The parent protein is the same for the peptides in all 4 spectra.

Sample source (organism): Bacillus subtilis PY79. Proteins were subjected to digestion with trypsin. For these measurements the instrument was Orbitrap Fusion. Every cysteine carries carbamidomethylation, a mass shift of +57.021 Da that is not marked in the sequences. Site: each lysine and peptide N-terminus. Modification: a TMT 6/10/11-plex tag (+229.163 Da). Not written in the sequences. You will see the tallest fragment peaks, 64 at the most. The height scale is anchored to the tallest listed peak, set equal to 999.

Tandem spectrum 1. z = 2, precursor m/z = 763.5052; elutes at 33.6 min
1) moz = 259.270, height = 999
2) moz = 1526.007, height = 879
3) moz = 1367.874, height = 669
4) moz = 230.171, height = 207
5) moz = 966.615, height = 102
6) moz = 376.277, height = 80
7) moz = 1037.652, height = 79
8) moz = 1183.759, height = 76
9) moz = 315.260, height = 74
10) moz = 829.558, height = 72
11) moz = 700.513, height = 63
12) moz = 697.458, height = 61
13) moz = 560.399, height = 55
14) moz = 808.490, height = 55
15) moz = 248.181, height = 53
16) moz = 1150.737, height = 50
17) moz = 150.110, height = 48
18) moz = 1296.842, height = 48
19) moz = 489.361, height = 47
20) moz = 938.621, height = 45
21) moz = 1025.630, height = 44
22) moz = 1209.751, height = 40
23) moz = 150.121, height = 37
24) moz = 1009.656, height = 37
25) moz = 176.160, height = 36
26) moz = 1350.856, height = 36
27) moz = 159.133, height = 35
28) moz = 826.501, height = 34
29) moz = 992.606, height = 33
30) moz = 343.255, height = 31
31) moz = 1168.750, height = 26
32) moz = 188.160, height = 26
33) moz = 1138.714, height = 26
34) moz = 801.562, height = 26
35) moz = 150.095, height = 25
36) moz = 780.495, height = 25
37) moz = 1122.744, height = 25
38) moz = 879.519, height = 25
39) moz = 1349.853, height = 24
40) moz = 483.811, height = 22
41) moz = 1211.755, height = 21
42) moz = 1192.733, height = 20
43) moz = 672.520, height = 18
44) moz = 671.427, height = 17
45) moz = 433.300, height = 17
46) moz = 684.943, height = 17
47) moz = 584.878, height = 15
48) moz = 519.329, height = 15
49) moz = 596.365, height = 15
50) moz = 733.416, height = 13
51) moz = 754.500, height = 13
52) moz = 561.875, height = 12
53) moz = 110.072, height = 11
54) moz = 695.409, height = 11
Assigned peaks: imm H at 110.072, cleaved tag at 230.171, a1+ at 315.260, b1+ at 343.255, y1+ at 376.277, b4++ at 483.811, y2+ at 489.361, b5++ at 519.329, y3+ at 560.399, a2+ at 672.520, internal KEHA at 695.409, y4+ at 697.458, b2+ at 700.513, p-H2O++ at 754.500, a3+ at 801.562, y5-H2O+ at 808.490, y5+ at 826.501, b3+ at 829.558, a4+ at 938.621, b4+ at 966.615, a5+ at 1009.656, b5+ at 1037.652, a6+ at 1122.744, b6+ at 1150.737, y6+ at 1183.759, p+ at 1526.007
First choice: IKEHALK
Confidence in the match: firm, 99%
Close rivals: none found

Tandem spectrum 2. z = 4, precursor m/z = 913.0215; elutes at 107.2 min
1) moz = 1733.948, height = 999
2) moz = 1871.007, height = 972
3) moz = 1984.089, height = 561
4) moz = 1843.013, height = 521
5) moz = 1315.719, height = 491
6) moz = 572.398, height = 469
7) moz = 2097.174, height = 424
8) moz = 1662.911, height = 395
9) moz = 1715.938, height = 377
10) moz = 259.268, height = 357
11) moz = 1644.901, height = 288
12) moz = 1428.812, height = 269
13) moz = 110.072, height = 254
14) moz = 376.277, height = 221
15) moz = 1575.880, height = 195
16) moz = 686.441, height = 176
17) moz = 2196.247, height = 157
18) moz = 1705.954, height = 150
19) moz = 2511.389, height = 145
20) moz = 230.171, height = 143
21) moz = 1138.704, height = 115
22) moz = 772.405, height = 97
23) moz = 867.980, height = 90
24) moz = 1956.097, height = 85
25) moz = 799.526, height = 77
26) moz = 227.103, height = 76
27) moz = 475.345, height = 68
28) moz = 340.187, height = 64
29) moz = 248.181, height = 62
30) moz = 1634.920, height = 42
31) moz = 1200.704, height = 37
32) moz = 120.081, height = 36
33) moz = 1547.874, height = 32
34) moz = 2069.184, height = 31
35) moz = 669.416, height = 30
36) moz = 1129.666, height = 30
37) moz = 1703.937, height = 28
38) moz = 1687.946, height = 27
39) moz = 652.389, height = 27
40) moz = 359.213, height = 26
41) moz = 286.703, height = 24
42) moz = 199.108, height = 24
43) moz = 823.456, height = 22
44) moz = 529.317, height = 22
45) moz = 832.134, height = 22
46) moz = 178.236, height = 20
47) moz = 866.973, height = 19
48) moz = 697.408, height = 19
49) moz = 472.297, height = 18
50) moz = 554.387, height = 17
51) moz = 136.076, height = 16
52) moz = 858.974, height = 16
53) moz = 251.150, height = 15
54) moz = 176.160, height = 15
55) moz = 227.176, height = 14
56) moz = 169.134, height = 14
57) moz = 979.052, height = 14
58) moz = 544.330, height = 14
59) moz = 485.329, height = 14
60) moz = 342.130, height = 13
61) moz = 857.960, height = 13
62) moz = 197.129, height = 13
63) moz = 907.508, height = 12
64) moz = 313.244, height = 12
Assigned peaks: imm H at 110.072, imm F at 120.081, internal PV-CO at 169.134, internal PV at 197.129, internal PE-CO at 199.108, internal PE at 227.103, internal LL at 227.176, cleaved tag at 230.171, internal HL at 251.150, y3++ at 286.703, internal PEL at 340.187, internal DPE at 342.130, b1+ at 359.213, y1+ at 376.277, b2+ at 472.297, y2+ at 475.345, b3+ at 529.317, internal DKA at 544.330, y3-H2O+ at 554.387, y3+ at 572.398, y4-NH3+ at 669.416, y4+ at 686.441, b5+ at 772.405, y5+ at 799.526, b6+ at 1129.666, y8+ at 1138.704, b7+ at 1200.704, b8+ at 1315.719, b9+ at 1428.812, b10+ at 1575.880, a11+ at 1634.920, b11-H2O+ at 1644.901, b11+ at 1662.911, a12+ at 1705.954, b12-H2O+ at 1715.938, b12+ at 1733.948, a13+ at 1843.013, b13+ at 1871.007, a14+ at 1956.097, b14+ at 1984.089, a15+ at 2069.184, b15+ at 2097.174, b16+ at 2196.247, b19+ at 2511.389
First choice: ELGQDKADIFSAHLLVLSDPELLNPVK
Confidence in the match: firm, 99%
Close rivals: none found

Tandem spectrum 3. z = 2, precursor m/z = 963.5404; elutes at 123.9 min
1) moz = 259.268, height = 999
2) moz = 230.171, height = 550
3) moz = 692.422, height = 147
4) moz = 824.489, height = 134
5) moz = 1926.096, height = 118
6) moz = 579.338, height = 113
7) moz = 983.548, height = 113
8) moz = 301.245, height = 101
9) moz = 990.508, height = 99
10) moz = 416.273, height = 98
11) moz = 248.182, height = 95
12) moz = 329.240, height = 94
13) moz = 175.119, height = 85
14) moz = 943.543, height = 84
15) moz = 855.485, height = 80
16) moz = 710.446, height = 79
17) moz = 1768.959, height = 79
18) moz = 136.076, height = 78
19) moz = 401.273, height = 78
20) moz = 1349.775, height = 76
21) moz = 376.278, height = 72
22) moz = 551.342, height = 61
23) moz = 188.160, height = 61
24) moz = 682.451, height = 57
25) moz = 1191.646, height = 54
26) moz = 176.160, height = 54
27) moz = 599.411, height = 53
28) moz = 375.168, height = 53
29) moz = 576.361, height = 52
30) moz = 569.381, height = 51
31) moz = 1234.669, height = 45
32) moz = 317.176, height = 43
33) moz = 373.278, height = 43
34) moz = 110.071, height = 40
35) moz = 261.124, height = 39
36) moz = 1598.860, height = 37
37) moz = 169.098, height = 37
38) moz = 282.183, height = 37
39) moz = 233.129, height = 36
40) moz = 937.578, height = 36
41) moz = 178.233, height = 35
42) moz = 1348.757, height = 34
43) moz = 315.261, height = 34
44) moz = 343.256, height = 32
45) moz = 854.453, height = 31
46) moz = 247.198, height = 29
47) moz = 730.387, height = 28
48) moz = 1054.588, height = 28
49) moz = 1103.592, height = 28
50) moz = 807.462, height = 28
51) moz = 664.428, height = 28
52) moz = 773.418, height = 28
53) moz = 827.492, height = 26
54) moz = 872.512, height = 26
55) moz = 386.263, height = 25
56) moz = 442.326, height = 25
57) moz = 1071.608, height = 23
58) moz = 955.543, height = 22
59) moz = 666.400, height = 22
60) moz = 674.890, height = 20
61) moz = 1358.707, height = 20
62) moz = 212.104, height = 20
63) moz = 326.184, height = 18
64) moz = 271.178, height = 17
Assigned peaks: imm Y at 136.076, y1+ at 175.119, cleaved tag at 230.171, y2-NH3+ at 271.178, internal PAI at 282.183, a1+ at 301.245, b1+ at 329.240, internal PYN at 375.168, b2+ at 416.273, a3+ at 551.342, y5+ at 569.381, b3+ at 579.338, a4+ at 664.428, y6-NH3+ at 666.400, b4+ at 692.422, a5+ at 827.492, b5+ at 855.485, y8+ at 943.543, b6+ at 983.548, y9+ at 1071.608, y10+ at 1234.669
First choice: VSYLYQPYNPAILR
Confidence in the match: firm, 99%
Close rivals: none found

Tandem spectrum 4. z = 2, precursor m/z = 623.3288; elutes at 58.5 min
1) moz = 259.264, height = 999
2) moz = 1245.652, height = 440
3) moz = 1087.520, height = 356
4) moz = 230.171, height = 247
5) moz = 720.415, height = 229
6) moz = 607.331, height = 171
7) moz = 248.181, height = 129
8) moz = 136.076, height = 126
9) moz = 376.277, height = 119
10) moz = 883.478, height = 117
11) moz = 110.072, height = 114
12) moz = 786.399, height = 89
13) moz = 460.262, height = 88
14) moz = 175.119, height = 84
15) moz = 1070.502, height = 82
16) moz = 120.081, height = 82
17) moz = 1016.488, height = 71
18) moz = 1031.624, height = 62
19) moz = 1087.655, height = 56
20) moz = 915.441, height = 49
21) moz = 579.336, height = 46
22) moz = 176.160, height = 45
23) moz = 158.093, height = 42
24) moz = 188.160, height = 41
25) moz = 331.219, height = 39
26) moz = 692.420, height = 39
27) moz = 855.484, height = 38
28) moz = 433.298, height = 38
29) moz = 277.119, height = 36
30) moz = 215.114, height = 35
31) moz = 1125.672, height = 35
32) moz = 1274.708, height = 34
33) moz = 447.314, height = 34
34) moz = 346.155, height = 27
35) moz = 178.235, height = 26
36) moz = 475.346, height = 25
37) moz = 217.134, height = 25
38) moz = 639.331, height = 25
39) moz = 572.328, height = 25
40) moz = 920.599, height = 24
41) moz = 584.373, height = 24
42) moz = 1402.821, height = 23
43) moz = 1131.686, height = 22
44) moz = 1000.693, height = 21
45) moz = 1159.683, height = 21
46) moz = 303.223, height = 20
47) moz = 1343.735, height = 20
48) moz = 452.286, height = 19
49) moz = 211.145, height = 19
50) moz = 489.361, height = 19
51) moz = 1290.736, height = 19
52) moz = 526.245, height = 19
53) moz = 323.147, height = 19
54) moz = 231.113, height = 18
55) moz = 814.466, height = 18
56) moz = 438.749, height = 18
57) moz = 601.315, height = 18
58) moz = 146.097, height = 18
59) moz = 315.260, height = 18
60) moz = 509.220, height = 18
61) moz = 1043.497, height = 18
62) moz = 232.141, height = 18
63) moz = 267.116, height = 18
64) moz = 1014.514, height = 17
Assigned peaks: imm F at 120.081, imm Y at 136.076, y1-NH3+ at 158.093, y1+ at 175.119, y2-NH3+ at 215.114, cleaved tag at 230.171, y2+ at 232.141, a1+ at 303.223, b1+ at 331.219, y3-NH3+ at 346.155, b2+ at 460.262, y4-NH3+ at 509.220, y4+ at 526.245, a3+ at 579.336, b3+ at 607.331, y5+ at 639.331, a4+ at 692.420, b4+ at 720.415, y6+ at 786.399, a5+ at 855.484, b5+ at 883.478, y7+ at 915.441, b6+ at 1014.514, p+ at 1245.652
First choice: TEFLYMGR
Confidence in the match: firm, 99%
Close rivals: none found

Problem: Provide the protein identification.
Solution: Phosphoenolpyruvate-protein phosphotransferase (ptsI, P08838).

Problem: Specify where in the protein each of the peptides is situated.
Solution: IKEHALK (57-63), ELGQDKADIFSAHLLVLSDPELLNPVK (64-90), TEFLYMGR (297-304), VSYLYQPYNPAILR (470-483).

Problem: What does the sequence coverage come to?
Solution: Residues covered: 56; residues in the protein: 570; coverage: 10%.